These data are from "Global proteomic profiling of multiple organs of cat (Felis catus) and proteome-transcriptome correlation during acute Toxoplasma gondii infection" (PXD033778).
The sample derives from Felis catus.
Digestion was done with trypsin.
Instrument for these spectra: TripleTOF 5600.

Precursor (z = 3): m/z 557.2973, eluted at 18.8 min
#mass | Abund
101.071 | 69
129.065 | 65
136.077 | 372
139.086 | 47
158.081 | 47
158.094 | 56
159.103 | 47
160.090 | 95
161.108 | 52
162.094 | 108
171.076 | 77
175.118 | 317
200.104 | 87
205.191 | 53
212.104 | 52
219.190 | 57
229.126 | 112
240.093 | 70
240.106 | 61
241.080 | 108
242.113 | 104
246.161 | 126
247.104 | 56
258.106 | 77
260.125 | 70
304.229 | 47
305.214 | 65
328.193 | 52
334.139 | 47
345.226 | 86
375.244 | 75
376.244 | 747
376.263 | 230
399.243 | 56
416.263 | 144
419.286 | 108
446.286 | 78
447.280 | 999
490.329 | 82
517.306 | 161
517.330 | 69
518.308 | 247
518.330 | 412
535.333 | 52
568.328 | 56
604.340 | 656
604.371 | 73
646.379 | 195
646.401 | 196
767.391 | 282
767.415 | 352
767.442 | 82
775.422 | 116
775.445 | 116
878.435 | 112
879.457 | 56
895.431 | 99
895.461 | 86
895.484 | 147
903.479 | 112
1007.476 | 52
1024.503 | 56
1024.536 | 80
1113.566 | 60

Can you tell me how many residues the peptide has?
Residue count: 13.

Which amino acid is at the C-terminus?
Arginine, R.

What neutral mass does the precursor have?
1668.870 Da, obtained as 3 × (m/z − 1.00728).

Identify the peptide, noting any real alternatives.
(+304.21)-AAAQEQYSTAVAR
Confidence in the match: secure
Runners-up: -

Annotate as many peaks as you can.
175.118: y1 +R
246.161: y2 +A
345.226: y3 +V
416.263: y4 +A
517.306: y5 +T
604.340: y6 +S
767.415: y7 +Y
895.461: y8 +Q
1024.503: y9 +E
376.244: b1 +(+304.21)-A
447.280: b2 +A
518.330: b3 +A
646.379: b4 +Q
775.422: b5 +E
903.479: b6 +Q
158.094: y1-NH3
229.126: y2-NH3
328.193: y3-NH3
399.243: y4-NH3
878.435: y8-NH3
1007.476: y9-NH3
419.286: a2
490.329: a3
200.104: int AQ
242.113: int STA-H2O
258.106: int QE
260.125: int STA
101.071: immonium Q
136.077: immonium Y
305.214: tag ion

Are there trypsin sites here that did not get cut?
None present.